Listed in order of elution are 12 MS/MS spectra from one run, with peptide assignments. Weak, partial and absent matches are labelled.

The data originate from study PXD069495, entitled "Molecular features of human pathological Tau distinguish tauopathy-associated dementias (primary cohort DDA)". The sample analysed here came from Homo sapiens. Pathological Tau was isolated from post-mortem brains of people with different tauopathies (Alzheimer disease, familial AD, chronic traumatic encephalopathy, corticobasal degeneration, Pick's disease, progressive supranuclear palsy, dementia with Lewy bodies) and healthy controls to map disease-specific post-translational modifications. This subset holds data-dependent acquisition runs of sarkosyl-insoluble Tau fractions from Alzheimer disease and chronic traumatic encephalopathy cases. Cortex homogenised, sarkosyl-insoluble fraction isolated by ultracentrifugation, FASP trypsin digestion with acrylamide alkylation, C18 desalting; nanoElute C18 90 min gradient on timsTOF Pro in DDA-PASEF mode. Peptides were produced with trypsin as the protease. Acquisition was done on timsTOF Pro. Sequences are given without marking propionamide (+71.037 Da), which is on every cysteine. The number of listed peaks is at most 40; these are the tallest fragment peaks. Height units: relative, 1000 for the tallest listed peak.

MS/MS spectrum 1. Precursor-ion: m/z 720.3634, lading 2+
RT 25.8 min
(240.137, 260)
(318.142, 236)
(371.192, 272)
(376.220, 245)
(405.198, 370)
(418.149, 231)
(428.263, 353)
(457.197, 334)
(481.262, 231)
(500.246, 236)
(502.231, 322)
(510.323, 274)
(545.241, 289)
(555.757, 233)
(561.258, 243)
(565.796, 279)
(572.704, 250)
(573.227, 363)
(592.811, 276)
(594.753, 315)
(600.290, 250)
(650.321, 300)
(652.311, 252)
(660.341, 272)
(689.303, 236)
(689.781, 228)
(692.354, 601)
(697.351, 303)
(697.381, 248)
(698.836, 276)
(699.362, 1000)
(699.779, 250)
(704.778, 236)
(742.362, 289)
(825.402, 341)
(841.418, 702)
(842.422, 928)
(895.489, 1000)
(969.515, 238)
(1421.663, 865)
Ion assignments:
y6	699.362
y8	895.489
b5	545.241
b4	371.192
y3	376.220
Interpretation: APTTCPVPPEQTK
Probability: 90%
Alternatives: none in contention
Modifications: only the fixed ones
Mass error: -0.3 ppm
Precursor neutral mass: 1438.712 Da
Residues whose order the peaks leave open: A1-T4, P6-V7, P8-E10, Q11-K13

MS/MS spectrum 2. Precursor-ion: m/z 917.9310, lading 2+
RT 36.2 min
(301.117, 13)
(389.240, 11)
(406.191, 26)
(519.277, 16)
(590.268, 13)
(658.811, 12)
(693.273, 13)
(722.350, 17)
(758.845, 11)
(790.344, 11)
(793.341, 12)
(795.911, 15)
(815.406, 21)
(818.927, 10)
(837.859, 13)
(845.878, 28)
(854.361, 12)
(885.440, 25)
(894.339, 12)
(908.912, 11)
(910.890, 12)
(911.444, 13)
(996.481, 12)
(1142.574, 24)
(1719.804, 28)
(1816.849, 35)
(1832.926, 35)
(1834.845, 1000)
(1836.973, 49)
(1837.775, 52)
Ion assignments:
parent	1834.845
y16	1719.804
y4	406.191
y9	885.440
y11	1142.574
y14²⁺	722.350
y5	519.277
b6	693.273
b11²⁺	590.268
y10-H2O	996.481
b14²⁺	758.845
parent-H2O²⁺	908.912
Interpretation: DEFSVDKEASAHISGDK
Probability: 90%
Alternatives: none in contention
Modifications: none
Mass error: +5.1 ppm
Precursor neutral mass: 1833.847 Da
Residues whose order the peaks leave open: E2-F3, S4-D6, K7-E8, A9-A11, G15-K17

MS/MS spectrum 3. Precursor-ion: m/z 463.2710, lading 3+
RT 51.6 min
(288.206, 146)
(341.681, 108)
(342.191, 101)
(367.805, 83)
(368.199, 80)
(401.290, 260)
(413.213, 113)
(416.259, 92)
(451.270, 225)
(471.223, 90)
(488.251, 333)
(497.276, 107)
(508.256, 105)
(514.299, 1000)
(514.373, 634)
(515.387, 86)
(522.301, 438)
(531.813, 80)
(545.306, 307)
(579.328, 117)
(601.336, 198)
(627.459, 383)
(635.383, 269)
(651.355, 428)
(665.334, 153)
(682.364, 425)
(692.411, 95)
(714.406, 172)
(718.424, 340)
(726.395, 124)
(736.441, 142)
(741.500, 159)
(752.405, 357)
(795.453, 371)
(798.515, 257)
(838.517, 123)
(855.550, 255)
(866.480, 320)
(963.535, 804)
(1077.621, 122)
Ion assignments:
y4	514.299
y5	651.355
y6	752.405
y2	288.206
y4-NH3	497.276
y6-NH3²⁺	368.199
Interpretation: [-17.0265]-QLLNAITHPEIR
Probability: 90%
Alternatives: none in contention
Modifications: cyclisation to pyroglutamate on the N-terminus
Mass error: +21.0 ppm
Precursor neutral mass: 1386.791 Da
Residues whose order the peaks leave open: Q1-I6, P9-E10, I11-R12

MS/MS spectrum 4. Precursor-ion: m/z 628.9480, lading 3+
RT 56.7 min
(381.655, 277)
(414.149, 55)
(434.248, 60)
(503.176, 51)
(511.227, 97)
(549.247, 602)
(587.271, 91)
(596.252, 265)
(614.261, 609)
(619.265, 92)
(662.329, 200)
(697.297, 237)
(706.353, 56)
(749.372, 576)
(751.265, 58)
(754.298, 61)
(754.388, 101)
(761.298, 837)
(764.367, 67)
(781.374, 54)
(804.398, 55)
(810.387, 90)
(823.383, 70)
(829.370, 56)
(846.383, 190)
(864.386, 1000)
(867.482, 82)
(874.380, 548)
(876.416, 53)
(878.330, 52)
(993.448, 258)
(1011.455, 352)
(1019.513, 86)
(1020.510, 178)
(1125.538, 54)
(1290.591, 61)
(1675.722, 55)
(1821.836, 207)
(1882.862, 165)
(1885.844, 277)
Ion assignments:
y7	864.386
b6	761.298
b5	614.261
y4	549.247
y6	749.372
b7	874.380
y8	1011.455
b5-H2O	596.252
y8-H2O	993.448
b6-CH4SO	697.297
y5	662.329
y7-H2O	846.383
b8²⁺	511.227
b7-CH4SO	810.387
b3	414.149
Interpretation: M[+15.9949]HESLM[+15.9949]LFDSICNNK
Probability: 99%
Alternatives: none in contention
Modifications: oxidation on M1 and oxidation on M6
Mass error: +0.3 ppm
Precursor neutral mass: 1883.822 Da
Residues whose order the peaks leave open: M1-E3, S4-L5, C12-K15

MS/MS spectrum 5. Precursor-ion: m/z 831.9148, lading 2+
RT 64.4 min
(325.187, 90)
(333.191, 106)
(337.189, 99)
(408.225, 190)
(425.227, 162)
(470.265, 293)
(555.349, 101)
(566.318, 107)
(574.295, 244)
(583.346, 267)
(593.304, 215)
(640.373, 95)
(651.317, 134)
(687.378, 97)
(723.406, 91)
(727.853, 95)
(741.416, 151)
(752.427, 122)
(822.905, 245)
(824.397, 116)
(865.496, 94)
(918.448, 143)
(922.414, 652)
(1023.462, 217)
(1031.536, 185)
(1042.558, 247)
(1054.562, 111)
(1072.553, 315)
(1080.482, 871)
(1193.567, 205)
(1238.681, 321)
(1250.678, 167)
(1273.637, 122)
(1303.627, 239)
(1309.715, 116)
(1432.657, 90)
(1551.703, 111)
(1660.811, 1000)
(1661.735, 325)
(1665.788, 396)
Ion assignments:
y9	1080.482
y7	922.414
b4	470.265
b5	583.346
parent-H2O²⁺	822.905
y11-H2O	1303.627
y8	1023.462
y10	1193.567
y3	425.227
b7	741.416
y5	651.317
b5-NH3	566.318
a5	555.349
b6	640.373
b7-H2O	723.406
y12-H2O	1432.657
Interpretation: VIEQLGTPCPEFMK
Probability: 90%
Alternatives: none in contention
Modifications: only the fixed ones
Mass error: -0.4 ppm
Precursor neutral mass: 1661.815 Da
Residues whose order the peaks leave open: V1-Q4, P8-C9, P10-E11, F12-K14

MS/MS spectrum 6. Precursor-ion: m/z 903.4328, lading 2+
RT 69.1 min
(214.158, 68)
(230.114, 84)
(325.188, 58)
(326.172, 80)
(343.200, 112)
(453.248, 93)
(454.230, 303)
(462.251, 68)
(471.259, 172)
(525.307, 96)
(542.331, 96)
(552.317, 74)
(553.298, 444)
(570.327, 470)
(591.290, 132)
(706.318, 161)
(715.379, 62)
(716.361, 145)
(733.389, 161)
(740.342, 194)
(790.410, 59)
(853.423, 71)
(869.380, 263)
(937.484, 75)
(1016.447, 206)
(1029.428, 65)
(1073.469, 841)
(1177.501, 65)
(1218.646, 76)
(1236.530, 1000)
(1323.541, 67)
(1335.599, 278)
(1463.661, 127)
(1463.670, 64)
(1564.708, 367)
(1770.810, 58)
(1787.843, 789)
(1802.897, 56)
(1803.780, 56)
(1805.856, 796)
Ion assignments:
y9	1236.530
y8	1073.469
parent	1805.856
b5	570.327
b5-NH3	553.298
y12	1564.708
b4-NH3	454.230
y10	1335.599
y6	869.380
y7	1016.447
b4	471.259
y5	706.318
b6	733.389
b6-NH3	716.361
y4	591.290
y11	1463.661
b3	343.200
a5	542.331
b4-H2O	453.248
TQ internal	230.114
b3-NH3	326.172
b8	937.484
b5-H2O	552.317
a2	214.158
y3	462.251
b6-H2O	715.379
b7	790.410
b3-H2O	325.188
Interpretation: QITQVYGFYDECLR
Probability: 99%
Alternatives: none in contention
Modifications: only the fixed ones
Mass error: +3.1 ppm
Precursor neutral mass: 1804.851 Da
Residues whose order the peaks leave open: Q1-I2, C12-R14

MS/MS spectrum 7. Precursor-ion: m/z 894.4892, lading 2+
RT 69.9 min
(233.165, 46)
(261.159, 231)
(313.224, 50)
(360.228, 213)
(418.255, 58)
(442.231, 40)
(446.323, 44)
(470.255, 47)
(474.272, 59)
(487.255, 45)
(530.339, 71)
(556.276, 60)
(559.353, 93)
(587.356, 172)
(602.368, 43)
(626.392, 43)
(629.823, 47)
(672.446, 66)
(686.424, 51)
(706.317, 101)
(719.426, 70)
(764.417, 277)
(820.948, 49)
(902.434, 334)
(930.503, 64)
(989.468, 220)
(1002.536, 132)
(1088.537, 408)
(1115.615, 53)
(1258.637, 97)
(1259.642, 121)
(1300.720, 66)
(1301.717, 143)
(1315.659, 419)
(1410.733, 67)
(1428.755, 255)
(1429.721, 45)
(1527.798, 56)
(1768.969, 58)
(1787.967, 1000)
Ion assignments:
parent	1787.967
y13	1315.659
y10	1088.537
y8	902.434
y15²⁺	764.417
y14	1428.755
b2	261.159
y9	989.468
b3	360.228
b6	587.356
y12 13C	1259.642
y6	706.317
y12	1258.637
b5	530.339
y14-H2O	1410.733
y15	1527.798
y16²⁺	820.948
y12²⁺	629.823
a2	233.165
Interpretation: FIVIGGIVSPVHDSYGK
Probability: 99%
Alternatives: none in contention
Modifications: none
Mass error: +1.2 ppm
Precursor neutral mass: 1786.964 Da
Residues whose order the peaks leave open: P10-V11, H12-K17

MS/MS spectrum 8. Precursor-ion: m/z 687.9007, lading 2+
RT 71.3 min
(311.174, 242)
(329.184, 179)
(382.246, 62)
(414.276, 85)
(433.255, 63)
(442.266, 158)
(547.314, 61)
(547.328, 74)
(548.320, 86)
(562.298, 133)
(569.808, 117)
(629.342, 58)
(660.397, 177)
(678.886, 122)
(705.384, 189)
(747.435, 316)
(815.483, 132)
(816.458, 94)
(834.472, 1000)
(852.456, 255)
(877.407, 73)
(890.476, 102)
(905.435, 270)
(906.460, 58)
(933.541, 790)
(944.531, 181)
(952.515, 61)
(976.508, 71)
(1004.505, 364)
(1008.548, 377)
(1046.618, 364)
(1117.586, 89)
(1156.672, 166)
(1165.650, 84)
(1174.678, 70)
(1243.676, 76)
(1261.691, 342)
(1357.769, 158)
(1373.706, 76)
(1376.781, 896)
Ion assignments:
y10	1008.548
y13	1261.691
y8	852.456
y7	705.384
parent-H2O²⁺	678.886
y13-H2O	1243.676
y5	547.314
Interpretation: LPGVGVFGTSLTAR
Probability: 90%
Alternatives: none in contention
Modifications: none
Mass error: +14.6 ppm
Precursor neutral mass: 1373.787 Da
Residues whose order the peaks leave open: P2-V4, G5-V6, G8-T9, S10-R14

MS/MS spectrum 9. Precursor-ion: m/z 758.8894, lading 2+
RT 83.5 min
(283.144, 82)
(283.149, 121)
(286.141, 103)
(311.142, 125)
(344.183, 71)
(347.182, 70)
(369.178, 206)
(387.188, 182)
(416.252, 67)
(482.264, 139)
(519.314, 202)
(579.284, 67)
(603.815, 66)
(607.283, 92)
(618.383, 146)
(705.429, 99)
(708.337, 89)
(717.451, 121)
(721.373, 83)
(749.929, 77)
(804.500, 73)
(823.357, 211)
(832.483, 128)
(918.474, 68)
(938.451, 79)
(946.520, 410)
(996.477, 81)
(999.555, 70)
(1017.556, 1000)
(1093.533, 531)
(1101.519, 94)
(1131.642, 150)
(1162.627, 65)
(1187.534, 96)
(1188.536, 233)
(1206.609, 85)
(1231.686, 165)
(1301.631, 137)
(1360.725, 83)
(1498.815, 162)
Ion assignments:
y9	1093.533
b2	311.142
y5	607.283
y10	1206.609
a2	283.144
y8	996.477
y10²⁺	603.815
Interpretation: YFLPFELACQSK
Probability: 90%
Alternatives: none in contention
Modifications: only the fixed ones
Mass error: +13.9 ppm
Precursor neutral mass: 1515.764 Da
Residues whose order the peaks leave open: Y1-F2, F5-L7, A8-K12

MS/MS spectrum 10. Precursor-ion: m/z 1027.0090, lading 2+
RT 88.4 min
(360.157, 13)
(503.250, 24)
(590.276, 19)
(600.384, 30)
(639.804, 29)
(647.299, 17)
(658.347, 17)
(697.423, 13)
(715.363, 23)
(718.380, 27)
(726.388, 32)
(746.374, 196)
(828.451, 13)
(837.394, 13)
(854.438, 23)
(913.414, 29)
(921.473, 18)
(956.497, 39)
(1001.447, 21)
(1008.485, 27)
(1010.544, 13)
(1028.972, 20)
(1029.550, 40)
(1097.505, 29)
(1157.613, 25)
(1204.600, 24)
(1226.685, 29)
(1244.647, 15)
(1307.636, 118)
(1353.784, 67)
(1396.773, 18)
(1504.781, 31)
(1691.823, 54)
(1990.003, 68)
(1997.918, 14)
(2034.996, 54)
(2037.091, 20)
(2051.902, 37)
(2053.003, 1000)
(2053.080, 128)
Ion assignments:
parent	2053.003
b7	746.374
y11	1307.636
b9	956.497
y9	1097.505
y7	913.414
a7	718.380
b4	503.250
b5	590.276
b6	647.299
Interpretation: YPLESGVPLPSPMDLM[+15.9949]YK
Probability: 45%
Alternatives: YPLESGVPLPSPM[+15.9949]DLMYK, 45%
Precursor neutral mass: 2052.003 Da

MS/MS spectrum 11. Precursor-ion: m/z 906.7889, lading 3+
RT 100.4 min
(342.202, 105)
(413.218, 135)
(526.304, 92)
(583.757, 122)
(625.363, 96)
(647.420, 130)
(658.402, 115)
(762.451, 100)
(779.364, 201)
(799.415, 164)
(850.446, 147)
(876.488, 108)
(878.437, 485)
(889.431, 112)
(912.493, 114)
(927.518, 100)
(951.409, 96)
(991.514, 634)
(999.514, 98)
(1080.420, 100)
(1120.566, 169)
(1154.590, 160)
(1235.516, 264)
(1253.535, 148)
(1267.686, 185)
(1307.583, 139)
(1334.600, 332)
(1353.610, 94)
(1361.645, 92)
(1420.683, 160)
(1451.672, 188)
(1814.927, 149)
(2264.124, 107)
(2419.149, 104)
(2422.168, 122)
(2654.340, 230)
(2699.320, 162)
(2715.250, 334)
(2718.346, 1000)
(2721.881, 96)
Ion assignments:
parent	2718.346
b11-H2O	1334.600
b10-H2O	1235.516
b12	1451.672
y10	1267.686
y6	799.415
y9	1154.590
b10	1253.535
y3	413.218
b9²⁺	583.757
y7	912.493
y5	625.363
y4	526.304
Interpretation: RM[+15.9949]PCAEDYLSVVLNQLCVLHEK
Probability: 90%
Alternatives: none in contention
Modifications: oxidation on M2
Mass error: +4.0 ppm
Precursor neutral mass: 2717.345 Da
Residues whose order the peaks leave open: R1-L9, N14-Q15, H20-K22

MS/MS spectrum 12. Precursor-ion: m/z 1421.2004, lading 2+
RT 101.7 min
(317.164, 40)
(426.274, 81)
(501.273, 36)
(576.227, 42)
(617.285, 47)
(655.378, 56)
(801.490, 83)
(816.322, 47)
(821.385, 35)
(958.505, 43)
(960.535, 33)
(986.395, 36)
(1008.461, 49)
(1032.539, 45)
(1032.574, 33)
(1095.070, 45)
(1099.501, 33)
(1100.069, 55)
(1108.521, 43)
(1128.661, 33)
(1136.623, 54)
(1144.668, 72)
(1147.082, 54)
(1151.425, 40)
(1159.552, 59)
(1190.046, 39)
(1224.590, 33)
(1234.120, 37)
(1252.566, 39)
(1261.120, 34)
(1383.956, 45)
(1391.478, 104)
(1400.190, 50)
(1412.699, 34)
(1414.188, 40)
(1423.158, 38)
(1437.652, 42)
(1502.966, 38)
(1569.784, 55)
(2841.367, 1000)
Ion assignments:
b8	801.490
b5	426.274
b11	1144.668
parent-NH3²⁺	1412.699
Interpretation: ALGAIVYITEIDPICALQACM[+15.9949]DGFR
Probability: 60%
Alternatives: another sequence or form, 40%
Precursor neutral mass: 2840.386 Da